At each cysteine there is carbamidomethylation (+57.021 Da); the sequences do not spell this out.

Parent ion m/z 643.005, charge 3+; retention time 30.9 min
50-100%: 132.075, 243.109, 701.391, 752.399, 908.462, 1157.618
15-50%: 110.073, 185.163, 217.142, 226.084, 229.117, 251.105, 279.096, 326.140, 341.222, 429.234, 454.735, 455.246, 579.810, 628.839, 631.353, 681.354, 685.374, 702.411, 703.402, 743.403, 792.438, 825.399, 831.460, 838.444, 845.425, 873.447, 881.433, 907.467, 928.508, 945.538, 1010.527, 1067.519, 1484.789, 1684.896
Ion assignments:
* 110.073 = imm. H
* 226.084 = b2-NH3+
* 229.117 = int(DL)
* 243.109 = b2+
* 326.140 = b3-H2O+
* 429.234 = int(TVDL)
* 455.246 = y8++
* 628.839 = y11++
* 685.374 = y12++
* 701.391 = y6+
* 752.399 = b7-H2O+
* 792.438 = y14++
* 838.444 = y7+
* 1010.527 = y9+
* 1157.618 = y10+
* 1484.789 = y13+
* 1684.896 = y15+
Matches:
#1 NQTVDLVFTAHPTQSIR (prob. 99%)
Modified residues: none
Calculated mass: 1925.9959 Da
Share of listed intensity explained: 48%
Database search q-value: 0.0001
Source protein: phosphoenolpyruvate carboxylase (CEY00_Acc26501, A0A2R6PTS7)
Residues: 79-95
Taxon: Actinidia chinensis
Measured neutral mass: 1925.993 Da
Order not shown by the fragments: N1-Q2, P12-R17

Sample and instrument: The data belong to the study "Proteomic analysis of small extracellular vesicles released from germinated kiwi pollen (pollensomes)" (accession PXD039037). The sample comes from Actinidia chinensis. Sample details: material: extracellular vesicles from pollen; treatment: germinated pollen; medium: germination medium (10% sucrose, boric acid, calcium nitrate). Digestion: trypsin. Measured on TripleTOF 6600.